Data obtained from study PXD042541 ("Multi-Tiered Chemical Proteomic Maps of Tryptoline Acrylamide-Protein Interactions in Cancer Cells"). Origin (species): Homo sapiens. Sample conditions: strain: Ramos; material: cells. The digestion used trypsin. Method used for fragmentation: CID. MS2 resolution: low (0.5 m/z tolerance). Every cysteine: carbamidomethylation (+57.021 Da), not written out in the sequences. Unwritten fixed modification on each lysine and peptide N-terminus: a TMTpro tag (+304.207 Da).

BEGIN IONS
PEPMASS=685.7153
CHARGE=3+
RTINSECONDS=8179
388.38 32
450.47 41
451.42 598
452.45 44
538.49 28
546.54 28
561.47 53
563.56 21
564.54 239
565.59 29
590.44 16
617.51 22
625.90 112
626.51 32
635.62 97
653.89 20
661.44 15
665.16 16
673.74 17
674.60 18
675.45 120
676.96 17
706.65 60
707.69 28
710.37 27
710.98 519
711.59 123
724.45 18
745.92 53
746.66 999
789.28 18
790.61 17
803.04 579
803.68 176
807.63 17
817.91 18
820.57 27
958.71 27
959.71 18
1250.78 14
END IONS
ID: DFYDIYEVAALK
Confidence: confident
Also possible: none in contention
Chemical formula: C85[13C]14H149N15[15N]4O27 | Error: +0.9 ppm | Bonds covered: 7 of 11 | Protein's organism: Homo sapiens
Annotated peaks:
* 451.42 = y1
* 452.45 = y1 iso1
* 546.54 = y2-H2O
* 561.47 = b6++
* 564.54 = y2
* 565.59 = y2 iso1
* 625.90 = b7++
* 635.62 = y3
* 675.45 = b8++
* 706.65 = y4
* 707.69 = y4 iso1
* 710.98 = b9++
* 746.66 = b10++
* 803.04 = b11++
* 958.71 = b5
* 959.71 = b5 iso1
* 1250.78 = b7